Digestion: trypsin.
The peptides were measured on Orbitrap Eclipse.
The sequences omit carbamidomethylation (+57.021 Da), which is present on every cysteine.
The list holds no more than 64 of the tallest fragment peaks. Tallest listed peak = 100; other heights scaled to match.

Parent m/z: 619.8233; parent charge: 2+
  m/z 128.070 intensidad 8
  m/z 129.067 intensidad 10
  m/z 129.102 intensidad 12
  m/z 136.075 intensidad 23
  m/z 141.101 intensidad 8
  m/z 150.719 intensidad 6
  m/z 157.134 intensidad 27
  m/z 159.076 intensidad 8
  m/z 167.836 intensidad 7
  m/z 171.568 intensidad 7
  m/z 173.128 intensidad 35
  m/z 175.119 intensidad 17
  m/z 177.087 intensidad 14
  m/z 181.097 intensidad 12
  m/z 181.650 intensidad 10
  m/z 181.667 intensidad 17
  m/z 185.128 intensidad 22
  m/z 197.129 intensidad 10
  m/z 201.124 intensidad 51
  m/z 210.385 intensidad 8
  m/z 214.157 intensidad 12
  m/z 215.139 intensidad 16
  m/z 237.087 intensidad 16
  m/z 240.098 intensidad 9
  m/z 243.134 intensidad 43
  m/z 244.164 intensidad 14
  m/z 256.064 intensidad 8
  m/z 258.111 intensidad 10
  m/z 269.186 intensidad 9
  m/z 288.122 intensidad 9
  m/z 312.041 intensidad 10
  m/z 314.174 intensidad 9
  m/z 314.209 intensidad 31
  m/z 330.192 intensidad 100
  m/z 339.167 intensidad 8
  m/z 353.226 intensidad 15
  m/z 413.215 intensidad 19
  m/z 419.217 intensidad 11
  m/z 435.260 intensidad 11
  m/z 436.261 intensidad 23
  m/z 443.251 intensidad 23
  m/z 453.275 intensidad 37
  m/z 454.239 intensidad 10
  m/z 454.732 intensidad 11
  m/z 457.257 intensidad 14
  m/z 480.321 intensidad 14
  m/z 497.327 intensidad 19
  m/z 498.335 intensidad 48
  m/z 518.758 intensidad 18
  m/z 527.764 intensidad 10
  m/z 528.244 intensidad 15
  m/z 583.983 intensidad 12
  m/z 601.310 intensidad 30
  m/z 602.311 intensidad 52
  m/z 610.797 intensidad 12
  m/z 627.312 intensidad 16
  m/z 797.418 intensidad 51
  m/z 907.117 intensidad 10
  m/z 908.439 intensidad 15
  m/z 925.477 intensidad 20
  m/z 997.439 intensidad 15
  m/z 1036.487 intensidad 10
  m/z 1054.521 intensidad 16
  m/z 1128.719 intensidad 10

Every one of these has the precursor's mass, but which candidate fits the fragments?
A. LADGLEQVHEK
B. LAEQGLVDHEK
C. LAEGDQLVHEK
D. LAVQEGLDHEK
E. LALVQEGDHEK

(B)

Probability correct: 0.99
Peak assignments:
ion	m/z
y1-H2O	129.102
a2	157.134
b2	185.128
b3	314.174
y3	413.215
y8-H2O++	454.239
y8-NH3++	454.732
y9-H2O++	518.758
y9++	527.764
y4	528.244
y5	627.312
y7	797.418
y8	925.477
y9	1054.521